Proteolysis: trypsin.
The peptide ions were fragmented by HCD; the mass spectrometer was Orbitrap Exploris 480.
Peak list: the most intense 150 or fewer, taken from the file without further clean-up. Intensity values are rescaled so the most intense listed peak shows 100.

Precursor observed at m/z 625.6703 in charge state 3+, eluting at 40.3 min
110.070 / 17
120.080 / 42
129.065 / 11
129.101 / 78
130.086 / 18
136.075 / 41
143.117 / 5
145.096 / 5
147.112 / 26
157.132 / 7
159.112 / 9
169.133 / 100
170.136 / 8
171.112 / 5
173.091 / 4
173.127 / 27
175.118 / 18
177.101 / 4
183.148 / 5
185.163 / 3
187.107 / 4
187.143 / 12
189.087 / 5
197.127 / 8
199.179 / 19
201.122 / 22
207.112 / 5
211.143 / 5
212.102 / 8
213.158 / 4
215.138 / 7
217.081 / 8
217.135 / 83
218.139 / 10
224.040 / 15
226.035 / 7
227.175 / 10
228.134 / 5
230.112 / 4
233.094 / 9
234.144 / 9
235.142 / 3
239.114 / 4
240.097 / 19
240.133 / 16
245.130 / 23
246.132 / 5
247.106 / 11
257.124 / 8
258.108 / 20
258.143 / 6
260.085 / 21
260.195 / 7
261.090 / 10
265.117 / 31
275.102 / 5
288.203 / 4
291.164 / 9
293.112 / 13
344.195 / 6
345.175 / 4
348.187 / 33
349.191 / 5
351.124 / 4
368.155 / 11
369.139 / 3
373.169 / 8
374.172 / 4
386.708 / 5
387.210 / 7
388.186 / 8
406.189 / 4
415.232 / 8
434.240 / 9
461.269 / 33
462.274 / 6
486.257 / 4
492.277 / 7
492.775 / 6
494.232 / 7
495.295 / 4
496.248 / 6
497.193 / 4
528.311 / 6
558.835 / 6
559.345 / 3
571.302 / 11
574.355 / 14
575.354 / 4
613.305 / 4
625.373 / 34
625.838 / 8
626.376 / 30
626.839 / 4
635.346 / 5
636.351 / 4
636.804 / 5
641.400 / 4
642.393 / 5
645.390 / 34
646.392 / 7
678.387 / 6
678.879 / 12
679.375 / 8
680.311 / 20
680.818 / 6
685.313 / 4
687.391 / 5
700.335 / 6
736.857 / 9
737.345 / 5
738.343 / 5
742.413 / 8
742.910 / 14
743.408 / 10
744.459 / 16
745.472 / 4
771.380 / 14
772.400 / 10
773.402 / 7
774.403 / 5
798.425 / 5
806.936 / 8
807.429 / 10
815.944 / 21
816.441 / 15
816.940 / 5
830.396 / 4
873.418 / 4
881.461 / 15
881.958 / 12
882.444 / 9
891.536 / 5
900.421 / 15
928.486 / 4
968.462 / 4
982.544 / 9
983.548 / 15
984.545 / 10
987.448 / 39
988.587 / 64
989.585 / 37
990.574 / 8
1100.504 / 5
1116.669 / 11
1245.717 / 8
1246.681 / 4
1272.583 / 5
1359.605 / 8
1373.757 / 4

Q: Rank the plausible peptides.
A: LMEQQEKPFVAILGGSK
ID confidence: 99%

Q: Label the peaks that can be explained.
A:
mz,ion
120.080,imm. F
129.101,y1-H2O
130.086,y1-NH3
147.112,y1
217.135,a2
218.139,a2+i
228.134,int LGG
234.144,y2
245.130,b2
246.132,b2+i
291.164,y3
344.195,int PFV
348.187,y4
349.191,y4+i
415.232,int PFVA
461.269,y5
462.274,y5+i
558.835,y11(2+)
574.355,y6
575.354,y6+i
641.400,int PFVAIL
645.390,y7
646.392,y7+i
678.387,y13-H2O(2+)
678.879,y13-NH3(2+)
679.375,y13-NH3(2+)+i
687.391,y13(2+)
742.413,y14-H2O(2+)
742.910,y14-NH3(2+)
743.408,y14-NH3(2+)+i
744.459,y8
806.936,y15-H2O(2+)
807.429,y15-NH3(2+)
815.944,y15(2+)
816.441,y15(2+)+i
816.940,y15(2+)+2i
881.461,y16(2+)
881.958,y16(2+)+i
891.536,y9
988.587,y10
989.585,y10+i
1116.669,y11
1245.717,y12
1373.757,y13

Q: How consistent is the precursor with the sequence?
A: From the calculated m/z, 625.6730, an error of -4.3 ppm follows.

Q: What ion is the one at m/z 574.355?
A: The annotation at m/z 574.355 is y6, which stands for the last 6 residues (ILGGSK), charge 1+.